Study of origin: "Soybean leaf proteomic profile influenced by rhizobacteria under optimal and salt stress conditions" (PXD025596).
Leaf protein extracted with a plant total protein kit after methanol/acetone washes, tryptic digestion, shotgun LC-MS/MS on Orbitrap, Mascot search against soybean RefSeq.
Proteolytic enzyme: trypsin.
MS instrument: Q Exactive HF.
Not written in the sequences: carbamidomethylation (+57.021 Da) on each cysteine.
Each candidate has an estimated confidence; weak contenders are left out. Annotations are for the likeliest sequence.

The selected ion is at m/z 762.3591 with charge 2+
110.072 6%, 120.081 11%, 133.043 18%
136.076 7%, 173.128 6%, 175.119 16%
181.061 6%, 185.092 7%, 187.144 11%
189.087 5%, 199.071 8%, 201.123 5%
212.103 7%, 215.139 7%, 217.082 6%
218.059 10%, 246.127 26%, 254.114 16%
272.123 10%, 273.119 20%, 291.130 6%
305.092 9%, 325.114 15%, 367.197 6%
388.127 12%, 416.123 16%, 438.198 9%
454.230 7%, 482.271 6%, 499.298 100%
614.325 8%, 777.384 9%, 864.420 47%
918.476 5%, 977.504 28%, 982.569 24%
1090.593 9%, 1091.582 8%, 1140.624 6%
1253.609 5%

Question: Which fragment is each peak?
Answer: 133.043 C(cam) immonium, 136.076 Y immonium, 173.128 int. LS-CO, 175.119 y1, 189.087 a2, 199.071 b2-H2O, 201.123 int. LS, 212.103 int. PN, 217.082 b2, 218.059 int. GC, 305.092 int. SGC, 416.123 b4-H2O, 482.271 y4-NH3, 499.298 y4, 614.325 y5, 777.384 y6, 864.420 y7, 977.504 y8, 1090.593 y9

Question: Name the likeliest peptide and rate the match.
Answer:
1. ESGCLLSYDPNLR 0.95
2. ESGCILSYDPNLR 0.05

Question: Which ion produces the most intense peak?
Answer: You are looking at y4 at m/z 499.298, which corresponds to the last 4 residues (PNLR), charge 1+.

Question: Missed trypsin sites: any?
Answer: None were missed.

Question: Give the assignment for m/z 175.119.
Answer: m/z 175.119 is identified as y1, representing the last residue (R), charge 1+.